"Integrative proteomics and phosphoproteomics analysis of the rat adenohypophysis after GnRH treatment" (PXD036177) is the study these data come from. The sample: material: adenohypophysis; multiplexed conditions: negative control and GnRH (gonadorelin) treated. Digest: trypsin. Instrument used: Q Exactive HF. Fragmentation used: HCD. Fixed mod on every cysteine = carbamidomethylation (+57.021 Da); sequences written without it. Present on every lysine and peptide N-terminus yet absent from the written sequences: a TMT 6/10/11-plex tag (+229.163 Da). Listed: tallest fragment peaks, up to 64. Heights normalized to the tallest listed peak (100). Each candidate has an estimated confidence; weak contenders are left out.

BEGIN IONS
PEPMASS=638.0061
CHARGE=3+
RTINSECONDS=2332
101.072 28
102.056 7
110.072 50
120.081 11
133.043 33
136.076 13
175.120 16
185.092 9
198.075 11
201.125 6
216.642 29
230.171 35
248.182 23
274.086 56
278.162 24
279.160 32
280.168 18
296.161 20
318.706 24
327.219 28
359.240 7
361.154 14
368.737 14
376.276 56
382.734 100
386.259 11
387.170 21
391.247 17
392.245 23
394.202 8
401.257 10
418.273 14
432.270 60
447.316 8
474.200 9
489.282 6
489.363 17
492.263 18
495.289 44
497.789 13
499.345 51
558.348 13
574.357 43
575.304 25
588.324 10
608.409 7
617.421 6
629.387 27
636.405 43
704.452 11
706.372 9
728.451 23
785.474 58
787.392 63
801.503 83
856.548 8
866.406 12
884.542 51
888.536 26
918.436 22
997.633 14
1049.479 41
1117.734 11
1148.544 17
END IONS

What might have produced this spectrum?
1. GVLHQVMMPDSEALR (99%)

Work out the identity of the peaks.
Q immonium 101.072 | E immonium 102.056 | H immonium 110.072 | y1 175.120 | tag ion 230.171 | y5-18^2 279.160 | b4^2 318.706 | y3 359.240 | b5^2 382.734 | b2 386.259 | y7^2 394.202 | b6^2 432.270 | b7-17^2 489.282 | b7^2 497.789 | b3 499.345 | a4 608.409 | b4 636.405 | y7 787.392 | y8 918.436 | y9 1049.479 | y10 1148.544

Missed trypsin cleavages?
Missed cleavages: none.

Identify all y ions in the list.
y1, y3, y7, y8, y9 and y10.

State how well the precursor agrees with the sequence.
Calc. m/z 638.0043, error +2.9 ppm.